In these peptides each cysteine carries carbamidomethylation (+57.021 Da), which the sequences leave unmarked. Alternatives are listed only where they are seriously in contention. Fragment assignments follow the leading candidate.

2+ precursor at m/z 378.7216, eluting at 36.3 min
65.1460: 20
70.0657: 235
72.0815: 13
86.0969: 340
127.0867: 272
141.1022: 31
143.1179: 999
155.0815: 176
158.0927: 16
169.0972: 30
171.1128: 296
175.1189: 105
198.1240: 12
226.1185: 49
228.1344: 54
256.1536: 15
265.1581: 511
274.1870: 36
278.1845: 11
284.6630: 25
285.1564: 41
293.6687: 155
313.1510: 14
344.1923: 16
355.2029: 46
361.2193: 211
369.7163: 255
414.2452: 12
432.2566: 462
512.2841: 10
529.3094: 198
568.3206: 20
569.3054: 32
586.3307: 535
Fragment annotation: {"175.1189": "y1 +R", "274.1870": "y2 +V", "361.2193": "y3 +S", "432.2566": "y4 +A", "529.3094": "y5 +P", "265.1581": "y5++", "586.3307": "y6 +G", "293.6687": "y6++", "171.1128": "b2 +GL", "228.1344": "b3 +G", "158.0927": "y1-NH3", "344.1923": "y3-NH3", "414.2452": "y4-H2O", "512.2841": "y5-NH3", "256.1536": "y5-H2O++", "568.3206": "y6-H2O", "569.3054": "y6-NH3", "284.6630": "y6-H2O++", "285.1564": "y6-NH3++", "143.1179": "a2", "369.7163": "p-H2O++", "127.0867": "int. GP-CO", "141.1022": "int. PA-CO", "155.0815": "int. GP", "169.0972": "int. PA", "226.1185": "int. GPA", "313.1510": "int. GPAS", "70.0657": "Imm-P", "72.0815": "Imm-V", "86.0969": "Imm-L/I"}
Shortlist: {"GLGPASVR": "99%"}
Share of listed intensity explained: 98%
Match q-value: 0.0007
Protein's organism: Segatella baroniae

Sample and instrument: This one is from Segatella baroniae B14. Experimental condition: strain: B14; material: cells; medium: M2-B. Enzyme: trypsin. MS instrument: Q Exactive HF | fragmentation: HCD.